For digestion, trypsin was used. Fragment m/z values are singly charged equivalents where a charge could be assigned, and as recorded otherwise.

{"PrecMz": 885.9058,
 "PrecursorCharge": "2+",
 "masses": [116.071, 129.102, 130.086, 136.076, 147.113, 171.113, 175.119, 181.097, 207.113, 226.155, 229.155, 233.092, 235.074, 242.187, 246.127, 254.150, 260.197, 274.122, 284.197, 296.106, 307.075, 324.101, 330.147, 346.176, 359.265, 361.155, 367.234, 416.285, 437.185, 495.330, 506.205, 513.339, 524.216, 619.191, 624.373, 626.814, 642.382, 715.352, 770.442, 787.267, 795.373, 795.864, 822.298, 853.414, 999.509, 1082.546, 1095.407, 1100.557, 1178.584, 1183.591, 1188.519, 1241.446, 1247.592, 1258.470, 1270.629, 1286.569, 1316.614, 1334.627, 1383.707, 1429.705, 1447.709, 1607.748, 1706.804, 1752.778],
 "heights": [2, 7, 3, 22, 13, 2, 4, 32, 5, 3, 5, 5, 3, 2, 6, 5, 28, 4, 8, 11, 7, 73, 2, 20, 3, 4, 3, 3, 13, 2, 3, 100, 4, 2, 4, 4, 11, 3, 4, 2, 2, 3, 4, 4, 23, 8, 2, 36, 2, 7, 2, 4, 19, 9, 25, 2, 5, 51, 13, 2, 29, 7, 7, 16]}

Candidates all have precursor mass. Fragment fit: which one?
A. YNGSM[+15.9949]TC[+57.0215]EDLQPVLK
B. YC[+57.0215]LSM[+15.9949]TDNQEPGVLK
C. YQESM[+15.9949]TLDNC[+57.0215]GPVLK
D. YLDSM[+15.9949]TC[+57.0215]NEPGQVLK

The answer is B. Looking at matched b and y ions, we get 4 for A, 17 for B, 6 for C and 5 for D.

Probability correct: 99%
Fragment ions: 129.102 y1-H2O, 130.086 y1-NH3, 136.076 imm. Y, 147.113 y1, 235.074 SM[+15.9949] internal, 242.187 y2-H2O, 246.127 C[+57.0215]L-CO internal, 254.150 PGV internal, 260.197 y2, 274.122 C[+57.0215]L internal, 296.106 a2, 324.101 b2, 359.265 y3, 361.155 C[+57.0215]LS internal, 367.234 PGVL internal, 416.285 y4, 437.185 b3, 506.205 b4-H2O, 513.339 y5, 524.216 b4, 624.373 y6-H2O, 642.382 y6, 715.352 y13-H2O++, 770.442 y7, 795.373 y14-H2O++, 795.864 y14-NH3++, 999.509 y9, 1082.546 y10-H2O, 1100.557 y10, 1183.591 y11-CH4SO, 1241.446 b10-NH3, 1247.592 y11, 1258.470 b10, 1270.629 y12-CH4SO, 1316.614 y12-H2O, 1334.627 y12, 1383.707 y13-CH4SO, 1429.705 y13-H2O, 1447.709 y13, 1607.748 y14